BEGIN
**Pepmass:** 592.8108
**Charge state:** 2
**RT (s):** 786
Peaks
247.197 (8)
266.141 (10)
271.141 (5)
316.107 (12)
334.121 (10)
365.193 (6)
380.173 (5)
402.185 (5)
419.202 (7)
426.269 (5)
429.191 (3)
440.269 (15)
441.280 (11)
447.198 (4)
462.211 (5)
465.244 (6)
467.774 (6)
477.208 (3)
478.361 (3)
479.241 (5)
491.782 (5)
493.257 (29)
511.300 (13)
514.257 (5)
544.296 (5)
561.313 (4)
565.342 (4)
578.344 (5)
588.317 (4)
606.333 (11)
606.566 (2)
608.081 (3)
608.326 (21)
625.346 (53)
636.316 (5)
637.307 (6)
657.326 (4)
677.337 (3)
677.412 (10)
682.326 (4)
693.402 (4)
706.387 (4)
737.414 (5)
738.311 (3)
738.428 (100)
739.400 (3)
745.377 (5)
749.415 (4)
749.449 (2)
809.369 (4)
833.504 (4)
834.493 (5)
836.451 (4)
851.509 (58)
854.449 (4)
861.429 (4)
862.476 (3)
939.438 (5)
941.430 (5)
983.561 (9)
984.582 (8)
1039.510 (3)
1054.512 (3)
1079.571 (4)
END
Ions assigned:
ion	m/z
y3+	440.269
y4+	511.300
y5+	625.346
y6+	738.428
y7+	851.509
y8++	491.782
b4+	447.198
b8+	939.438
y5-NH3+	608.326
y7-NH3+	834.493
int. AH(+57.02)V	365.193
int. NAH(+57.02)V	479.241
int. LNAH(+57.02)	493.257
Proposed peptide: DSMLLNAH(+57.02)VK (confidence 90%)
Mods: carbamidomethylation on H8
Formula: C50H85N15O16S
Mass error: +4.3 ppm
Matched intensity: 54%
Cleavages seen: 7 of 9
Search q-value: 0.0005
Protein match: Zona pellucida sperm-binding protein 2 (Zp2, P20239)
Residues: 463-472
Organism: Mus musculus

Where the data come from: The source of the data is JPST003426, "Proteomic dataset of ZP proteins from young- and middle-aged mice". The specimen is from Mus musculus. Sample details: material: zona pellucida from MII oocytes. The protein sample was treated with trypsin for digestion.